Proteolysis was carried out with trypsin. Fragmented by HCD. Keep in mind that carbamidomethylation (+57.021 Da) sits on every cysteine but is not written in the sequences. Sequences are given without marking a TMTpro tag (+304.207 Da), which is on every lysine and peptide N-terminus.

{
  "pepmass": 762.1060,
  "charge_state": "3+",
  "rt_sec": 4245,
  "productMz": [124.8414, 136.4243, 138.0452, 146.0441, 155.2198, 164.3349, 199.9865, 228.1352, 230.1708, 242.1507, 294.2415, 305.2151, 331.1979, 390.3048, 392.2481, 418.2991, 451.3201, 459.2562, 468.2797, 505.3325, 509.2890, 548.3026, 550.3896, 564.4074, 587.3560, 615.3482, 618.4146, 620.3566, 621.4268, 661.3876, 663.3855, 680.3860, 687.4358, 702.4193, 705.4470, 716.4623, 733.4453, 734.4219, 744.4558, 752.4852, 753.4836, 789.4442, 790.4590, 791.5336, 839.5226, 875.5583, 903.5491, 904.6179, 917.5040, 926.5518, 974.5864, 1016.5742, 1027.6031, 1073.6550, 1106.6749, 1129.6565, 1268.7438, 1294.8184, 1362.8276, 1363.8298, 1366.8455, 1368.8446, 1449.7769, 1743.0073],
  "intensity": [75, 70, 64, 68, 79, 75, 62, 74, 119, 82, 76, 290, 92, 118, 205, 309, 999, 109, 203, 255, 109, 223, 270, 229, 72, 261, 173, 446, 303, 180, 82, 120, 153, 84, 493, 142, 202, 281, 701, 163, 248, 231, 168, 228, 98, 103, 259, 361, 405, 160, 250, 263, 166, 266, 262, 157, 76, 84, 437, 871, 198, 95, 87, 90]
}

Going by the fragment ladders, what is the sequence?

The precursor is at m/z 762.1060, its charge is 3+, and its neutral mass is 2283.296 Da.

From the C-terminus, the y series, with water plus one proton (19.018) as its origin:
y1 451.3201: +432.3023 = K(+304.21)
y2 564.4074: +113.0873 = L/I
y4 752.4852: +188.0778 = a gap that fits G + M, or S + T (order open)
y5 839.5226: +87.0374 = S
y6 926.5518: +87.0292 = S
y7 1027.6031: +101.0513 = T
y9 1268.7438: +241.1407 = a gap that fits L/I + Q (order open)
Delta mass, final y ion to intact peptide (MH+): 1015.56 = a gap, left open

b ions, from the N-terminus, starting at a proton (1.007):
b2 548.3026: +547.2953 = a gap that fits D + Q, or E + N, or G + W, after taking off the terminal +304.21 (order open)
b3 661.3876: +113.0850 = L/I
b4 789.4442: +128.0566 = Q
b5 917.5040: +128.0598 = Q
b6 1016.5742: +99.0702 = V
b7 1129.6565: +113.0823 = L/I

The complement of y 1027.6031 lies 128.05 from b 1129.6565: Q

Partial sequence: (547.2953 Da)LQQVLQTSS(188.0778 Da)LK. L is written for L/I.

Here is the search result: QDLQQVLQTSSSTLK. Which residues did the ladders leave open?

The gap of 547.2953 is [TMTpro]-QD, calculated 547.293.
The gap of 188.0778 is ST, calculated 188.080.
Its calculated mass is 2283.293 Da, and the precursor gives 2283.296.

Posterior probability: 99%
Assignments:
* 305.2151 = tag ion
* 451.3201 = y1
* 548.3026 = b2
* 564.4074 = y2
* 661.3876 = b3
* 752.4852 = y4
* 789.4442 = b4
* 839.5226 = y5
* 917.5040 = b5
* 926.5518 = y6
* 1016.5742 = b6
* 1027.6031 = y7
* 1129.6565 = b7
* 1268.7438 = y9